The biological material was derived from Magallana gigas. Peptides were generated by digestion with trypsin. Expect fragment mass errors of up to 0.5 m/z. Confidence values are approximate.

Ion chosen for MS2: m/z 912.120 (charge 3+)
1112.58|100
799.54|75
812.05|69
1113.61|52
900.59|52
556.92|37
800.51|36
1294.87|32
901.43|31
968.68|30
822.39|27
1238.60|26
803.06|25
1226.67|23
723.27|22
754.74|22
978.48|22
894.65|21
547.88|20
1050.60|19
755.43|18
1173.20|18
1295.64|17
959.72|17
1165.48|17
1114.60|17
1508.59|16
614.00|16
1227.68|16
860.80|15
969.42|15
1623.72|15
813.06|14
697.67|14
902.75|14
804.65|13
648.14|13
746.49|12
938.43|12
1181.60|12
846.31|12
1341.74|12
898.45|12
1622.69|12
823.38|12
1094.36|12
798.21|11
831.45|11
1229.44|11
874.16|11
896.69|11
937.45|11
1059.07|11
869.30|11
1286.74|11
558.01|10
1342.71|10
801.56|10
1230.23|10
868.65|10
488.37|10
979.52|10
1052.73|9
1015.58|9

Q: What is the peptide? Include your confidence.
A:
- AESHQAVVDIDDLDNPDTPESLLLK (near certain, 99%)

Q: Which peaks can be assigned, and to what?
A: 556.92 is y10++; 614.00 is y11++; 697.67 is b13++; 723.27 is b7; 754.74 is b14++; 799.54 is y7; 800.51 is y7 iso1; 803.06 is b15-H2O++; 812.05 is b15++; 822.39 is b8; 823.38 is b8 iso1; 860.80 is b16++; 900.59 is y8; 901.43 is y8 iso1; 937.45 is b9; 968.68 is b18++; 1015.58 is y9; 1050.60 is b10; 1112.58 is y10; 1113.61 is y10 iso1; 1165.48 is b11; 1181.60 is b22++; 1226.67 is y11; 1227.68 is y11 iso1; 1294.87 is b24++; 1341.74 is y12; 1342.71 is y12 iso1; 1508.59 is b14; 1622.69 is b15; 1623.72 is b15 iso1

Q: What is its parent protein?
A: Eukaryotic translation initiation factor 3 subunit A (A0A8W8INP3), residues 106 to 130; number of other genes with the same peptide: 1.

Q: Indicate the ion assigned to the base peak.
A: m/z 1112.58 = y10; the last 10 residues (PDTPESLLLK), charge 1+.

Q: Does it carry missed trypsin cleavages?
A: None present.

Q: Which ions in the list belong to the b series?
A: b7, b8, b9, b10, b11, b13, b14, b15, b16, b18, b22 and b24.